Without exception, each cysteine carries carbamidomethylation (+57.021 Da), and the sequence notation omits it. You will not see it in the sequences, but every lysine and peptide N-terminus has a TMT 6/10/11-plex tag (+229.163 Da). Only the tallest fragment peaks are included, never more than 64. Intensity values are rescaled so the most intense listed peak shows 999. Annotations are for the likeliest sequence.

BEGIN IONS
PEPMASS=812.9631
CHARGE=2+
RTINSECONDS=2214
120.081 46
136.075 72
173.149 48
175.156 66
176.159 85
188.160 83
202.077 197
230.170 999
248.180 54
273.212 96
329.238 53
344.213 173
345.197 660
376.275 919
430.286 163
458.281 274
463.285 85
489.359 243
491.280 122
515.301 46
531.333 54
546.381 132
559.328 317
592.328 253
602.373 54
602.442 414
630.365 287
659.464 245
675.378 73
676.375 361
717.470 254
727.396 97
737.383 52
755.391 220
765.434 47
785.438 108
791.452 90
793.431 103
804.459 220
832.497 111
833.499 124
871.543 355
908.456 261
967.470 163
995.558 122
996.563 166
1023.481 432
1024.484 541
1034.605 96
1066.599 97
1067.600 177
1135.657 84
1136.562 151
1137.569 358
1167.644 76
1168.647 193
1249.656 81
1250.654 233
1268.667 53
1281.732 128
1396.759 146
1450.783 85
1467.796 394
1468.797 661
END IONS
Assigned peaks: [(136.075, "imm Y"), (230.170, "tag ion"), (345.197, "b(1)"), (376.275, "y(1)"), (430.286, "a(2)"), (458.281, "b(2)"), (489.359, "y(2)"), (531.333, "a(3)"), (559.328, "b(3)"), (602.373, "a(4)"), (602.442, "y(3)"), (630.365, "b(4)"), (717.470, "y(4)"), (765.434, "a(5)"), (793.431, "b(5)"), (832.497, "y(5)"), (908.456, "b(6)"), (995.558, "y(6)"), (1023.481, "b(7)"), (1024.484, "b(7) iso1"), (1066.599, "y(7)"), (1136.562, "b(8)"), (1167.644, "y(8)"), (1249.656, "b(9)")]
Leading candidate: DLTAYDDLIK
Confidence: 99%
Modified residues: only the fixed ones
Calculated mass: 1623.9125 Da
Mass error: -0.5 ppm
Matched intensity: 51%
Bonds covered: 9 of 9
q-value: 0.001

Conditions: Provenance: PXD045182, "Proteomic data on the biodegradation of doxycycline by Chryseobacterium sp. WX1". The sample originates from Chryseobacterium sp. P567. Enzyme: trypsin. Note that the data were acquired on Orbitrap Exploris 480 with HCD fragmentation.